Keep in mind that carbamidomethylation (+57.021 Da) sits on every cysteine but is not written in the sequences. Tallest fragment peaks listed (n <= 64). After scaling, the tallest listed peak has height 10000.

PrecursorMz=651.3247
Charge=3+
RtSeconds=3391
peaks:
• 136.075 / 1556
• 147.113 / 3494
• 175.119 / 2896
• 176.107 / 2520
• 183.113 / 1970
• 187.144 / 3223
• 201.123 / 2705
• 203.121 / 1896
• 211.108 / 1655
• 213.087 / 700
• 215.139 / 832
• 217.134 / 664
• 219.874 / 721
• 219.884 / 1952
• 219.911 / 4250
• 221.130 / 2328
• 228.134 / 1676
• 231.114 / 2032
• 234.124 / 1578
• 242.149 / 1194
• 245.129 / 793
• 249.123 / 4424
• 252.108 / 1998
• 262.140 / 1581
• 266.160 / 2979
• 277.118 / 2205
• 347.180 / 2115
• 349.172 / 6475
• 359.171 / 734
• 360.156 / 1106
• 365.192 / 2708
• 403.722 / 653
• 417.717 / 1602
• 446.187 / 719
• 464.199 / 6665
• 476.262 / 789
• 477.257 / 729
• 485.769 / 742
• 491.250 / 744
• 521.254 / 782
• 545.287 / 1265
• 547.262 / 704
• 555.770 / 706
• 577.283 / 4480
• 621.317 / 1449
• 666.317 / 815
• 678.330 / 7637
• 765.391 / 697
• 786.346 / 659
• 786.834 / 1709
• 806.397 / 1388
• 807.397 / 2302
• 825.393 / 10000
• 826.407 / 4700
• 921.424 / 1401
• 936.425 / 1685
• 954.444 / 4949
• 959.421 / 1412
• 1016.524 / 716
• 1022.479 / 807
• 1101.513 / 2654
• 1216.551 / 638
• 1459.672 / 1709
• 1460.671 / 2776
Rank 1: LNHKPFNFEFTIDSDK
Confidence in the match: secure
Modified residues: none; Elemental formula: C90H130N22O27; Calculated monoisotopic mass: 1950.9476 Da; Precursor error: +2.4 ppm; Explained intensity: 59%; Bond coverage: 12 of 15; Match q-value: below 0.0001; Taxon: Drosophila melanogaster; Precursor neutral mass: 1950.952 Da
Assigned peaks: 147.113 -> y1, 262.140 -> y2, 349.172 -> y3, 464.199 -> y4, 577.283 -> y5, 678.330 -> y6, 825.393 -> y7, 954.444 -> y8, 1101.513 -> y9, 1459.672 -> y12, 228.134 -> b2, 365.192 -> b3, 446.187 -> y4-H2O, 936.425 -> y8-H2O, 211.108 -> b2-NH3, 347.180 -> b3-H2O, 476.262 -> b4-NH3, 417.717 -> b7-NH3^2, 491.250 -> b8-NH3^2, 555.770 -> b9-NH3^2, 187.144 -> int(TI-CO), 215.139 -> int(TI), 217.134 -> int(PF-CO), 245.129 -> int(PF), 252.108 -> int(NH), 266.160 -> int(HK), 277.118 -> int(FE), 359.171 -> int(PFN), 477.257 -> int(NHKP), 1460.671 -> y12 iso1
Apparently also in the isolation window: FTIQEDGHTDWVSCVR (3+), giving 175.119 -> y1, 249.123 -> b2, 521.254 -> y4, 806.397 -> y6, 921.424 -> y7, 1022.479 -> y8, 1216.551 -> y10

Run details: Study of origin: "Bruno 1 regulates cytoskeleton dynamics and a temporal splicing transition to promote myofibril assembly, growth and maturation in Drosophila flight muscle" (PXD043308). Sample from Drosophila melanogaster. Sample conditions: material: flight muscle. Digested with trypsin. The spectra come from Q Exactive HF, and fragmentation was by HCD.